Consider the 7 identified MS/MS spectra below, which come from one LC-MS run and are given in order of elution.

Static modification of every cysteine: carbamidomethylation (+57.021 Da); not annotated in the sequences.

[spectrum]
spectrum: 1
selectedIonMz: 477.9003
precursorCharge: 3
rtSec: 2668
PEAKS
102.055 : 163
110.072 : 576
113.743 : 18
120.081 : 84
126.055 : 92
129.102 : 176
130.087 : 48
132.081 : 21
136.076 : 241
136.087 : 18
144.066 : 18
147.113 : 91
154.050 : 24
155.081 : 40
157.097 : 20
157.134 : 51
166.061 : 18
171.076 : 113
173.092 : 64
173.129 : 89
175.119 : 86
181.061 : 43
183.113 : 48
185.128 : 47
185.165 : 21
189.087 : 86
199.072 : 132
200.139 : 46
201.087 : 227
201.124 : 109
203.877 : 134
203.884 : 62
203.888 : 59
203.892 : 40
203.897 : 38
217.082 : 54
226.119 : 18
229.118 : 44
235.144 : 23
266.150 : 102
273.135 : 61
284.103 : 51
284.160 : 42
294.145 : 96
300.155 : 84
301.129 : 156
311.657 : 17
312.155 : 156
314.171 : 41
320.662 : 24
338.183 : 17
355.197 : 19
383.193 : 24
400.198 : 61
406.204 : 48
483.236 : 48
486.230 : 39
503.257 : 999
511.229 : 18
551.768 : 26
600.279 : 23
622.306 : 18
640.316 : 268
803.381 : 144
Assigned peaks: {"102.055": "a1", "110.072": "imm. H", "136.076": "imm. Y", "157.134": "internal-LA-CO", "173.092": "internal-AE-CO", "173.129": "internal-SL-CO", "175.119": "y1", "183.113": "internal-SL-H2O", "185.128": "internal-LA", "189.087": "a2", "199.072": "b2-H2O", "201.087": "internal-AE", "201.124": "internal-SL", "217.082": "b2", "229.118": "internal-EV", "273.135": "internal-YH-CO", "300.155": "internal-AEV", "301.129": "internal-YH", "311.657": "y6-H2O 2+", "312.155": "b3-H2O", "314.171": "internal-LAE", "320.662": "y6 2+", "383.193": "b4-H2O", "400.198": "internal-VYH", "406.204": "y4", "486.230": "y5-NH3", "503.257": "y5", "551.768": "y10 2+", "622.306": "y6-H2O", "640.316": "y6", "803.381": "y7"}
Assignment: ESLAEVYHPSSGR
Assignment confidence: secure, 99%
Calculated monoisotopic mass: 1430.6790 Da
Share of listed intensity explained: 71%

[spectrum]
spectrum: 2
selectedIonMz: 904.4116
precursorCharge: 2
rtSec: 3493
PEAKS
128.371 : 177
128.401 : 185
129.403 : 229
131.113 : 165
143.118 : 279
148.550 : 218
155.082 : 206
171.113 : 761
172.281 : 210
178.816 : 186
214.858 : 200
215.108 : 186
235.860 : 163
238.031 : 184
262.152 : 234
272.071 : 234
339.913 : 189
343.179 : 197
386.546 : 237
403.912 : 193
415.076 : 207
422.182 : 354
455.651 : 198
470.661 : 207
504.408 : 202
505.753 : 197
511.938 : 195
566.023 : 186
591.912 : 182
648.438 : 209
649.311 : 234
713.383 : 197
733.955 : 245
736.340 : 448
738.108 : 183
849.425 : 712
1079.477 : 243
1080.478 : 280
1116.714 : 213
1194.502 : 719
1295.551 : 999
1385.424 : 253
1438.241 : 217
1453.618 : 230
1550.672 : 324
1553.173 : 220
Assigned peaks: {"143.118": "a2", "155.082": "internal-PG", "171.113": "b2", "262.152": "y2", "422.182": "y3", "649.311": "y5", "736.340": "y6", "849.425": "y7", "1079.477": "y9", "1080.478": "y9 iso1", "1194.502": "y10", "1295.551": "y11", "1453.618": "y13", "1550.672": "y14"}
Assignment: GLSPGTTDDDLSNLCSR
Assignment confidence: secure, 99%
Calculated monoisotopic mass: 1806.8054 Da
Share of listed intensity explained: 48%

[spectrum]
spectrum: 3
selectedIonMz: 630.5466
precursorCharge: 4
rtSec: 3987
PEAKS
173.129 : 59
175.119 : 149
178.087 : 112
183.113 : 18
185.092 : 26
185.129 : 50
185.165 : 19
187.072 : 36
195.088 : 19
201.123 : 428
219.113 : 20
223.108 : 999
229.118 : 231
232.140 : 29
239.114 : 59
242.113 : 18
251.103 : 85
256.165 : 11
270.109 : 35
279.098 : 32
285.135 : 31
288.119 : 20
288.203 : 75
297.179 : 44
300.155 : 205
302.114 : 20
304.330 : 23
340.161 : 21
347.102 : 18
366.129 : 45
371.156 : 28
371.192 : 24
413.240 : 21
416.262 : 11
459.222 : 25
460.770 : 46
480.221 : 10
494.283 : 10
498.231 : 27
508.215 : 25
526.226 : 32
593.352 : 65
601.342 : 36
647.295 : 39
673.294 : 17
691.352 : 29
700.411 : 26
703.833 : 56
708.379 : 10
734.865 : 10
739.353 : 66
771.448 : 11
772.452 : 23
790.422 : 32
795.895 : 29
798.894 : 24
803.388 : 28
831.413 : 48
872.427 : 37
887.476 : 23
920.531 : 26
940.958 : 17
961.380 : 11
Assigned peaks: {"175.119": "y1", "187.072": "internal-DA", "201.123": "internal-DI-CO", "223.108": "a2", "229.118": "internal-DI", "239.114": "internal-TH", "251.103": "b2", "270.109": "internal-DAT-H2O", "279.098": "internal-YD", "285.135": "internal-HF", "288.119": "internal-DAT", "297.179": "y4 2+", "300.155": "internal-ADI", "340.161": "internal-TTH", "347.102": "internal-CAD", "366.129": "b3", "460.770": "y7 2+", "494.283": "y3", "526.226": "b9 2+", "593.352": "y4", "691.352": "y5-NH3", "708.379": "y5", "734.865": "y12 2+", "790.422": "y6-NH3", "798.894": "y13 2+", "872.427": "y14 2+", "920.531": "y7", "940.958": "y15 2+"}
Assignment: SYDATTHFQTTCADIVDVYRR
Assignment confidence: secure, 99%
Calculated monoisotopic mass: 2518.1547 Da
Share of listed intensity explained: 72%

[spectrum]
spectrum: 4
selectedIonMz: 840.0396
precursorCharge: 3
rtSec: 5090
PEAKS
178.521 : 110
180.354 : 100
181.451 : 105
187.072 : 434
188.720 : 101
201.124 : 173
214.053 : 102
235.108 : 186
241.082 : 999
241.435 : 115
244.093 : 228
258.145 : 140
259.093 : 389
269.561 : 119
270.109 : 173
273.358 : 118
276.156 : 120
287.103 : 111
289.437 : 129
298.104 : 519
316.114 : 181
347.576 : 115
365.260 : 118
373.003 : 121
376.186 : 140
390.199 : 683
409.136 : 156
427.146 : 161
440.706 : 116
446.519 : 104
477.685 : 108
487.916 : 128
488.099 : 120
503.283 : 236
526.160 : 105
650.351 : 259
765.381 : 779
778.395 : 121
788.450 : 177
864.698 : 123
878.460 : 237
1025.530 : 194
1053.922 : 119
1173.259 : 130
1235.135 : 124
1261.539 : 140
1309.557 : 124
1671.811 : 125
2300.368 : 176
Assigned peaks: {"187.072": "b2", "258.145": "y2-H2O", "276.156": "y2", "298.104": "b3-H2O", "316.114": "b3", "376.186": "internal-DFI", "390.199": "y3", "427.146": "b4-H2O", "503.283": "y4", "650.351": "y5", "765.381": "y6", "878.460": "y7", "1025.530": "y8"}
Assignment: EGEEYNGGREEQDFIDFLNEK
Assignment confidence: probable, 90%
Calculated monoisotopic mass: 2517.0932 Da
Share of listed intensity explained: 41%

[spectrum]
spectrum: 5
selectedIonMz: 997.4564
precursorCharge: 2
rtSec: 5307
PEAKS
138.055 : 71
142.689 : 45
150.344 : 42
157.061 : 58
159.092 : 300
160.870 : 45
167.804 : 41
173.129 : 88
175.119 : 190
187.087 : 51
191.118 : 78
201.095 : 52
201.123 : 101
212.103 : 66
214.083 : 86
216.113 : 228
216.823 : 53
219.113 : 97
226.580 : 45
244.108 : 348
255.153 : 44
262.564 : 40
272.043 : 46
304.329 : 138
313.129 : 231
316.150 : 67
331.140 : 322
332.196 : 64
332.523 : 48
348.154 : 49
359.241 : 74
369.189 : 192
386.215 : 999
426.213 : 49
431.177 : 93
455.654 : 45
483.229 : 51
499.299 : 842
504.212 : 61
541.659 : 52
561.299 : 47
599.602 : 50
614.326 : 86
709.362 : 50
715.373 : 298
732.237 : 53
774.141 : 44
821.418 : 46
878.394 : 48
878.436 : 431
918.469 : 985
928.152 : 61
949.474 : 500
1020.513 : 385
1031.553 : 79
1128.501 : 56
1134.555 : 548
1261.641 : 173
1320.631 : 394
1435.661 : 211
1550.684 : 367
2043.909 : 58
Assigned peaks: {"159.092": "imm. W", "173.129": "internal-SL-CO", "175.119": "y1", "201.123": "internal-SL", "212.103": "internal-PN", "216.113": "a2", "244.108": "b2", "313.129": "b3-H2O", "316.150": "internal-SLD", "331.140": "b3", "369.189": "y3-NH3", "386.215": "y3", "426.213": "b4-H2O", "431.177": "internal-SLDD", "499.299": "y4", "614.326": "y5", "715.373": "y6", "878.436": "y7", "949.474": "y8", "1020.513": "y9", "1134.555": "y10", "1320.631": "y11", "1435.661": "y12", "1550.684": "y13"}
Assignment: GWSLDDWNAAYTDLPNR
Assignment confidence: secure, 99%
Calculated monoisotopic mass: 1992.8966 Da
Share of listed intensity explained: 69%
Another precursor seems to contribute: AFLLECTELPPYSDAIR [z=2] - b2 219.113, b3 332.196, y3 359.241, y5 561.299, y7 821.418, y8 918.469, y9 1031.553, y11 1261.641

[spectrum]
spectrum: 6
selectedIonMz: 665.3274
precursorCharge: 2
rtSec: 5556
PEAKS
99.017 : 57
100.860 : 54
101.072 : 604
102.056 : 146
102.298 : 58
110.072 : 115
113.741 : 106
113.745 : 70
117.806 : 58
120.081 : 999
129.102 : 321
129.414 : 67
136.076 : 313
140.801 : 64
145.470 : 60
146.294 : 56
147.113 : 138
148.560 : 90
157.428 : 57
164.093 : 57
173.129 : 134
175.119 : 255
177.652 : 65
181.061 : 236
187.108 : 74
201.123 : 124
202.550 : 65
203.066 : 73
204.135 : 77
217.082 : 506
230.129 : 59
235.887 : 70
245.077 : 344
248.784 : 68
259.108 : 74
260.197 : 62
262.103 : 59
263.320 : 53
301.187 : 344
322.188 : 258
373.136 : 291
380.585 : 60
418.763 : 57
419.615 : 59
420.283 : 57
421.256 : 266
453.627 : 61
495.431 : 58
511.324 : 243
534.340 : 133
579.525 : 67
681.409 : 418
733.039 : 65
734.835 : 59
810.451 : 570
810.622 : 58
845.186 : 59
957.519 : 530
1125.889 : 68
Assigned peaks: {"101.072": "imm. Q", "102.056": "imm. E", "120.081": "imm. F", "175.119": "y1", "217.082": "a2", "245.077": "b2", "322.188": "y2", "373.136": "b3", "421.256": "y3", "534.340": "y4", "681.409": "y5", "810.451": "y6", "957.519": "y7"}
Assignment: DEQFEFIVFR
Assignment confidence: secure, 99%
Calculated monoisotopic mass: 1328.6401 Da
Share of listed intensity explained: 55%

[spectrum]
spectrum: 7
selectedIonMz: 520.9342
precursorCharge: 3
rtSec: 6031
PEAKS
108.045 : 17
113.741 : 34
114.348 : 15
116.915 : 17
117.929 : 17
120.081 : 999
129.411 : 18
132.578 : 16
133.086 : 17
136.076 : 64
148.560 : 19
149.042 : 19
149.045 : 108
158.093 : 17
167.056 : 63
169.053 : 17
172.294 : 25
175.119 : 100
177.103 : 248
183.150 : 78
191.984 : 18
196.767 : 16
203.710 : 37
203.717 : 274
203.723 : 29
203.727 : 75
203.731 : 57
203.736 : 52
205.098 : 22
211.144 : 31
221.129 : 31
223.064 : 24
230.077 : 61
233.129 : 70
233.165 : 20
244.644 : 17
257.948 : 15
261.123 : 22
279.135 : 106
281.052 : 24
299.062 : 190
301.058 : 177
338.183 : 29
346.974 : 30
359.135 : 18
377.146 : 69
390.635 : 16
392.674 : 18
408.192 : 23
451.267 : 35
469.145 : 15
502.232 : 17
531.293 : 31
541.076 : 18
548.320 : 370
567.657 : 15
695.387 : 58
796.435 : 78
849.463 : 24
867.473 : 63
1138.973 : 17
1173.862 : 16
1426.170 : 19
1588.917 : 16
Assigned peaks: {"120.081": "imm. F", "136.076": "imm. Y", "158.093": "y1-NH3", "175.119": "y1", "177.103": "a2", "183.150": "internal-PL-CO", "205.098": "b2", "211.144": "internal-PL", "230.077": "internal-ND", "338.183": "y2", "377.146": "internal-FND", "451.267": "y3", "531.293": "y4-NH3", "548.320": "y4", "695.387": "y5", "796.435": "y6", "849.463": "y7-H2O", "867.473": "y7"}
Assignment: GFNDFIATFPLYR
Assignment confidence: secure, 99%
Calculated monoisotopic mass: 1559.7773 Da
Share of listed intensity explained: 56%

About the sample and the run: Protein cleavage by trypsin. Instrument = Q Exactive.